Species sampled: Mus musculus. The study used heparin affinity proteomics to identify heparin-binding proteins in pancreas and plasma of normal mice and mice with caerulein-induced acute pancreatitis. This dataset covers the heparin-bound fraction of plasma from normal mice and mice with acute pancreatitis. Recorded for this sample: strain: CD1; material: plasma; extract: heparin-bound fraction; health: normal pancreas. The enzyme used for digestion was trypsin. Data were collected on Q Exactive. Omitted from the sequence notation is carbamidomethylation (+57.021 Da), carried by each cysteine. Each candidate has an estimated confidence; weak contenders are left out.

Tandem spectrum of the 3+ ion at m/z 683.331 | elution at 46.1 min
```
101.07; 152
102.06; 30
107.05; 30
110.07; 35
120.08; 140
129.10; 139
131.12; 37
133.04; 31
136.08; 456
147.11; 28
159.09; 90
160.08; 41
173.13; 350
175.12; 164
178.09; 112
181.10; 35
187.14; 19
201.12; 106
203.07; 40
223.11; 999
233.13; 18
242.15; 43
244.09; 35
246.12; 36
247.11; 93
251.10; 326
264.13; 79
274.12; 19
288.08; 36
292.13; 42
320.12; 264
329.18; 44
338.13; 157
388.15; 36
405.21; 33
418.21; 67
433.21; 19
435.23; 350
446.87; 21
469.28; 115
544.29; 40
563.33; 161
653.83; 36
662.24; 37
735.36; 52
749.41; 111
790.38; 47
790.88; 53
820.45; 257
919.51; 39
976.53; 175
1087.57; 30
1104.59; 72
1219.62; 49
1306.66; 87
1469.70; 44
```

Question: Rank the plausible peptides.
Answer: SYSIQYSDQGVAWKPYR, probability 99%

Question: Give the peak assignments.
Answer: 101.07: imm Q, 136.08: imm Y, 159.09: imm W, 173.13: internal SI-CO, 175.12: y1, 201.12: internal SI, 203.07: internal SD, 223.11: a2, 242.15: internal IQ, 244.09: internal DQ, 251.10: b2, 264.13: internal QY-CO, 292.13: internal QY, 320.12: b3-H2O, 329.18: internal SIQ, 338.13: b3, 388.15: internal SDQG, 405.21: internal IQY, 418.21: y3-NH3, 433.21: b4-H2O, 435.23: y3, 544.29: y9-NH3²⁺, 563.33: y4, 653.83: y11²⁺, 735.36: y12²⁺, 749.41: y5, 790.38: y13-H2O²⁺, 790.88: y13-NH3²⁺, 820.45: y6, 919.51: y7, 976.53: y8, 1087.57: y9-NH3, 1104.59: y9, 1219.62: y10, 1306.66: y11, 1469.70: y12

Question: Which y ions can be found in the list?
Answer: y1, y3, y4, y5, y6, y7, y8, y9, y10, y11 and y12.

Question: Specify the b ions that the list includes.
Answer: b2 and b3.

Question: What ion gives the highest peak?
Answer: The ion a2 gives the peak at m/z 223.11; it corresponds to the first 2 residues (SY), charge 1+, minus CO.